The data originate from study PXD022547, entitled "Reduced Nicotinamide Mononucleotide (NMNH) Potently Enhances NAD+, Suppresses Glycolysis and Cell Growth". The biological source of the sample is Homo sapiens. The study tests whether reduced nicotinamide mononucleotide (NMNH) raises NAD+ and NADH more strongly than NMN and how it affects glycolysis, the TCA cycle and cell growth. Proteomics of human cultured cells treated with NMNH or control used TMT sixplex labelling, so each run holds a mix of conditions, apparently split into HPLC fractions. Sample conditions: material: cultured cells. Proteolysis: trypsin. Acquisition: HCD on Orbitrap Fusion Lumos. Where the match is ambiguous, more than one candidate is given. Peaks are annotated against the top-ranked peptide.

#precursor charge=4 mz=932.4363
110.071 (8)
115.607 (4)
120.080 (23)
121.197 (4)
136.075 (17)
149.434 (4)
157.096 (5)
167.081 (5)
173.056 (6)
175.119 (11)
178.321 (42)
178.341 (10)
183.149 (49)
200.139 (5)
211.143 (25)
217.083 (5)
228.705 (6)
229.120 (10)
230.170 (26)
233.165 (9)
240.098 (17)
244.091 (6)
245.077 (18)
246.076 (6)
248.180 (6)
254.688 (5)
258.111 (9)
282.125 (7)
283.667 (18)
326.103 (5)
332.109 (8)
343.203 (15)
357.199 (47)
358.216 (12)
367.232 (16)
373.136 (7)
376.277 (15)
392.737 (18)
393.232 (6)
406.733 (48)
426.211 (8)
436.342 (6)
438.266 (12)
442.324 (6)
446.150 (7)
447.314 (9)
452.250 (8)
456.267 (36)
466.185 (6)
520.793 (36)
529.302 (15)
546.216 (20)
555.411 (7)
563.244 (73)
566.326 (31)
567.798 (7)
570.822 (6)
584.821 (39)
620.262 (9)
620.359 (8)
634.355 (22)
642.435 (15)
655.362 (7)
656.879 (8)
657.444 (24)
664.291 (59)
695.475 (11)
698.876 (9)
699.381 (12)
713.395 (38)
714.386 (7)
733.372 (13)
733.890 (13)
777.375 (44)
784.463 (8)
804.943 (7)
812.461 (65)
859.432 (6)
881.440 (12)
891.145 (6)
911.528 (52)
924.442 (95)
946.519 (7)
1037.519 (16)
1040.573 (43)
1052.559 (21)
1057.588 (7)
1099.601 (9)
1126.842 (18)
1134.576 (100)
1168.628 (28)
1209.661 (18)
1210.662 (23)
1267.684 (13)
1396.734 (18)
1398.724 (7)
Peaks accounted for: 175.119 = y1+ +R | 466.185 = y3+ +C(cam)M | 563.244 = y4+ +P | 282.125 = y4++ | 664.291 = y5+ +T | 777.375 = y6+ +L | 924.442 = y7+ +F | 1037.519 = y8+ +I | 1134.576 = y9+ +P | 567.798 = y9++ | 367.232 = b1+ +(tmt)-H | 438.266 = b2+ +A | 566.326 = b3+ +Q | 283.667 = b3++ | 713.395 = b4+ +F | 357.199 = b4++ | 812.461 = b5+ +V | 406.733 = b5++ | 911.528 = b6+ +V | 456.267 = b6++ | 1040.573 = b7+ +E | 520.793 = b7++ | 1168.628 = b8+ +Q | 584.821 = b8++ | 1267.684 = b9+ +V | 634.355 = b9++ | 1396.734 = b10+ +E | 698.876 = b10++ | 881.440 = b13++ +SYD | 546.216 = y4-NH3+ | 784.463 = a5+ | 173.056 = int GD | 183.149 = int PI-CO | 211.143 = int PI | 217.083 = int ES | 229.120 = int VE | 240.098 = int EQ-H2O | 244.091 = int AGD | 245.077 = int DE | 258.111 = int EQ | 332.109 = int SDE | 373.136 = int DEQ | 110.071 = immonium H | 120.080 = immonium F | 136.075 = immonium Y | 230.170 = whole tag | 699.381 = b10++ M+1
Candidates, best first:
1) (tmt)-HAQFVVEQVESYDEAGDSDEQPIFLTPC(cam)MR (confidence 99%)
Chemical formula: C159[13C]4H245N40[15N]O55S2
Cleavages seen: 19 of 29
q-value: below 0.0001
From protein: DNA (cytosine-5)-methyltransferase 1 (DNMT1, P26358)
Protein positions: 553-582
Neutral mass: 3725.716 Da
Residues whose order the peaks leave open: S11-D13, E14-Q21, C28-M29